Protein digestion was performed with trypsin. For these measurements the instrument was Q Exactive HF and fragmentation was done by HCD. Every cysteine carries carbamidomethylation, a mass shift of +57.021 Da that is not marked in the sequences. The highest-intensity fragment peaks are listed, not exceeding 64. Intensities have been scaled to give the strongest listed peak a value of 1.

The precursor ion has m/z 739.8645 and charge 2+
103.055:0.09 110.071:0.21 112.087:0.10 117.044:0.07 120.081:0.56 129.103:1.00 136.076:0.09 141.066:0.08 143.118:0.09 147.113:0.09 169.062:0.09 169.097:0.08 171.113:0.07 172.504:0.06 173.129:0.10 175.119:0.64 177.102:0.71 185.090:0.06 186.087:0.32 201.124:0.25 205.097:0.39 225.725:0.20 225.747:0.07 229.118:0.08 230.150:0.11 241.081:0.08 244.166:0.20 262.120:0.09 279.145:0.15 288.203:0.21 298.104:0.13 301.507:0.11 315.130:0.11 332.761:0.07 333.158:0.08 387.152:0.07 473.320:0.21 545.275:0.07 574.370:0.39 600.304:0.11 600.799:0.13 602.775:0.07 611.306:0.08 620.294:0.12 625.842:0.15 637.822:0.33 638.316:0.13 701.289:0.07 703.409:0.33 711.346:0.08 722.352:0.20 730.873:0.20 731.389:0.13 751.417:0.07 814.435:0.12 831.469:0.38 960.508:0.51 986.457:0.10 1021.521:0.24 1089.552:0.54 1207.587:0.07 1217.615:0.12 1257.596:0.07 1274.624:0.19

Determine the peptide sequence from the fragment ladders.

The precursor at m/z 739.8645 with charge 2+ has a neutral mass of 1477.714 Da.

y-ion ladder, read starting at the C-terminus, from H2O plus a proton (19.018):
y1 175.119: +156.101 = R
y2 288.203: +113.084 = L/I
y4 473.320: +185.117 = a gap, perhaps G + K
y5 574.370: +101.050 = T
y6 703.409: +129.039 = E
y7 831.469: +128.060 = Q
y8 960.508: +129.039 = E
y9 1089.552: +129.044 = E
y10 1217.615: +128.063 = Q
y11 1274.624: +57.009 = G
Whole peptide (MH+) minus the last y ion: 204.10 = a gap, perhaps F + G

b ladder (N-terminus first), start = proton (1.007):
b2 205.097: +204.090 = a gap, perhaps F + G
b3 262.120: +57.023 = G

Result: (204.090 Da)GQEEQET(185.117 Da)LR, incomplete where a mass is shown. Any L could be I.

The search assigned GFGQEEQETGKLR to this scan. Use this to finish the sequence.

- GF: calculated 204.090, observed 204.090
- GK: calculated 185.116, observed 185.117
The peptide's calculated mass is 1477.716 Da.

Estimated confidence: very high
Annotated peaks: 177.102 (a2) | 175.119 (y1) | 120.081 (imm F) | 1089.552 (y9) | 960.508 (y8) | 205.097 (b2) | 574.370 (y5) | 831.469 (y7) | 637.822 (y11 2+) | 703.409 (y6) | 186.087 (internal GQ) | 473.320 (y4) | 288.203 (y2) | 1274.624 (y11) | 600.799 (y10-NH3 2+) | 814.435 (y7-NH3) | 1217.615 (y10) | 315.130 (internal GQE) | 600.304 (y10-H2O 2+) | 112.087 (imm R-NH3) | 262.120 (b3) | 333.158 (internal FGQ) | 711.346 (y12 2+) | 1257.596 (y11-NH3) | 545.275 (y9 2+) | 387.152 (internal QEE)